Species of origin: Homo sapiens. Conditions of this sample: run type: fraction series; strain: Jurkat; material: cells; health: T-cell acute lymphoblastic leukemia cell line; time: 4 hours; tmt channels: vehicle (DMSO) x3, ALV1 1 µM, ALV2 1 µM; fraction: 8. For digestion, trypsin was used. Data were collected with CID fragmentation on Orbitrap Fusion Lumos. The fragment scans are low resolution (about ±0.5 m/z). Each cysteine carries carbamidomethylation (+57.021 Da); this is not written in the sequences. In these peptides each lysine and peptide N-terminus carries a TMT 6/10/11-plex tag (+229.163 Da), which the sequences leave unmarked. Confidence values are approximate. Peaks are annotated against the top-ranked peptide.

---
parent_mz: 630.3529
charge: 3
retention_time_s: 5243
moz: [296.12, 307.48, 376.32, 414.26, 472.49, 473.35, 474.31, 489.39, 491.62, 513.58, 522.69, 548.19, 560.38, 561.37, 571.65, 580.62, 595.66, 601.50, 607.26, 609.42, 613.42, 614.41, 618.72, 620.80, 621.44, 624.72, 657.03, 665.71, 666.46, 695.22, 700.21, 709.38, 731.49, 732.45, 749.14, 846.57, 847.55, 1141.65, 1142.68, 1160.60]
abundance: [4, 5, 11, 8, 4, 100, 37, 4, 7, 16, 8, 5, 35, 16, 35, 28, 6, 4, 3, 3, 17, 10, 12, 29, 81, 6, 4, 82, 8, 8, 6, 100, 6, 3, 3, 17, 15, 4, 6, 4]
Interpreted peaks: 376.32: y1 +K | 473.35: y2 +P | 560.38: y3 +S | 414.26: b2 +LA | 731.49: b5 +PGY | 846.57: b6 +D | 472.49: b7^2 +P | 580.62: b9^2 +DT | 665.71: b11^2 +VA | 613.42: y4-18 | 513.58: y8-18^2 | 620.80: b10-18^2 | 474.31: y2 iso1 | 561.37: y3 iso1 | 732.45: b5 iso1
Possible peptides:
1. LAPGYDPDTVASPK - probable
Theoretical neutral mass: 1888.0348 Da; Mass error: +1.1 ppm; Matched intensity: 54%; Cleavages seen: 8 of 13; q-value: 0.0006